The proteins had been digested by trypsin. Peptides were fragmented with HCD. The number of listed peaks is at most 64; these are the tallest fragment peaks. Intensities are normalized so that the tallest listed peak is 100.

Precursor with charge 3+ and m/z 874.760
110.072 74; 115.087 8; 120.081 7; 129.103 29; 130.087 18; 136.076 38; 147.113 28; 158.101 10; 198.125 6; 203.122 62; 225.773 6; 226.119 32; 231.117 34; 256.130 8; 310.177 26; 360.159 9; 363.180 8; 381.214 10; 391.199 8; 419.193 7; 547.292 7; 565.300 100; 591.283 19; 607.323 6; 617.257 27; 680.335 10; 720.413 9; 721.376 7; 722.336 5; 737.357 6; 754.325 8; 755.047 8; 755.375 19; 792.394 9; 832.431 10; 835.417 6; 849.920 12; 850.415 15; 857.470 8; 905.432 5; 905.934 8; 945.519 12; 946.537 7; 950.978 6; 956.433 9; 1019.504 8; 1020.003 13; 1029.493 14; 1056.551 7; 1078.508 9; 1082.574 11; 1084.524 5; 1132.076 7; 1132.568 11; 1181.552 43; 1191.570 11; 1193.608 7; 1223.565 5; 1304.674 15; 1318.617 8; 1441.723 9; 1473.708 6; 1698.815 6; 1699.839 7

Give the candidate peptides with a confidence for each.
MVEPQHLDQLLHPQFEN[+0.9840]PSAYK
Probability: 0.98

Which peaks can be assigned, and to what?
- imm(H), 110.072
- imm(F), 120.081
- y(1)-18, 129.103
- y(1)-17, 130.087
- imm(Y), 136.076
- y(1), 147.113
- internal PQ-28, 198.125
- a(2), 203.122
- internal PQ, 226.119
- b(2), 231.117
- internal PSA, 256.130
- y(2), 310.177
- b(3), 360.159
- internal PQH, 363.180
- y(3), 381.214
- internal PSAY, 419.193
- y(5)-18, 547.292
- y(5), 565.300
- y(10)^2+, 591.283
- internal PQFEN[+0.9840], 617.257
- y(6), 680.335
- b(12)^2+, 721.376
- b(6), 722.336
- y(19)^3+, 755.047
- y(19)^3+ isotope, 755.375
- b(7), 835.417
- y(16)^2+, 950.978
- y(8), 956.433
- y(17)^2+, 1019.504
- y(17)^2+ isotope, 1020.003
- b(17)^2+, 1029.493
- b(9), 1078.508
- y(19)^2+, 1132.076
- y(19)^2+ isotope, 1132.568
- y(10), 1181.552
- b(10), 1191.570
- b(11), 1304.674
- y(11), 1318.617
- b(12), 1441.723